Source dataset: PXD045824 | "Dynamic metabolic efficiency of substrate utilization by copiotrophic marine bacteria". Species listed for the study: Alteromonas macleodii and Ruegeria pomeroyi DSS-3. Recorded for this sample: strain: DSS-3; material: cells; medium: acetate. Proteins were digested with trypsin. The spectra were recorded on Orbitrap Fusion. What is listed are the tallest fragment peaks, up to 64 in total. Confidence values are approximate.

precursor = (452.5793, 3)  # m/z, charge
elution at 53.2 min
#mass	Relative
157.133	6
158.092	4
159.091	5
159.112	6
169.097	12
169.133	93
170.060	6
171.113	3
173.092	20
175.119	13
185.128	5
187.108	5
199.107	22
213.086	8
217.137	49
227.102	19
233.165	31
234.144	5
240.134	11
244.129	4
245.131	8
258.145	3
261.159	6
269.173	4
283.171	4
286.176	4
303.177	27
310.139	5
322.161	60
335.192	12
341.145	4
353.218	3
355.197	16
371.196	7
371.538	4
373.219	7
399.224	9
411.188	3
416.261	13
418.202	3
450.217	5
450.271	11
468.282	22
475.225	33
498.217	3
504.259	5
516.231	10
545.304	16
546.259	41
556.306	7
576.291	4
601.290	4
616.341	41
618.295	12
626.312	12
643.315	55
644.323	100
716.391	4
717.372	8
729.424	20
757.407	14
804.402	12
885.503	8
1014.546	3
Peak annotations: 644.323 = y(6) | 217.137 = a(2) | 468.282 = int. PEKL | 355.197 = int. PEK | 757.407 = y(7) | 626.312 = y(6)-H2O | 335.192 = y(3) | 885.503 = y(8) | 245.131 = b(2) | 556.306 = y(10)^2 | 310.139 = int. PPD | 234.144 = y(2) | 450.217 = y(4) | 1014.546 = y(9) | 411.188 = int. PPDT | 498.217 = int. PPDTS
Candidate: LMPEKLPPDTSK
How sure: 99%
PTMs: none | Formula: C60H102N14O19S | Calculated monoisotopic mass: 1354.7166 Da | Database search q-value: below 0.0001 | Protein match: Propionyl-CoA carboxylase alpha chain (pccA, Q5LUF3) | Residues: 602-613 | Protein's organism: Ruegeria pomeroyi | Residues whose order the peaks leave open: L1-M2, S11-K12